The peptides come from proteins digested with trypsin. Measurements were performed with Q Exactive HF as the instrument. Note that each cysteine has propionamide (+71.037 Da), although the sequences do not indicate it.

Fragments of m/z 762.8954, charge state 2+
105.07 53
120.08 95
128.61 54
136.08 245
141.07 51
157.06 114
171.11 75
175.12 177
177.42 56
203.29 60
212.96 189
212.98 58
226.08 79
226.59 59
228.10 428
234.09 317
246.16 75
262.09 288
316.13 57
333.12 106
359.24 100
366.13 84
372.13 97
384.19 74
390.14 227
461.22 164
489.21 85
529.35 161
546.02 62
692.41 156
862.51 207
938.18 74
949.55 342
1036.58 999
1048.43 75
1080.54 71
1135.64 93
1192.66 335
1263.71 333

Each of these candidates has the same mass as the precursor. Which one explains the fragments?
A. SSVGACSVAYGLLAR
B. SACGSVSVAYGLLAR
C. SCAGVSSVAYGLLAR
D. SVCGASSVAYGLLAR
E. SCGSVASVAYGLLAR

C.

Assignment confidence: confident, 99%
Ions assigned:
136.08 → Y immonium
171.11 → int VA
175.12 → y1
234.09 → a2
246.16 → y2
262.09 → b2
333.12 → b3
359.24 → y3
372.13 → b4-H2O
390.14 → b4
461.22 → a5
489.21 → b5
529.35 → y5
692.41 → y6
862.51 → y8
949.55 → y9
1036.58 → y10
1135.64 → y11
1192.66 → y12
1263.71 → y13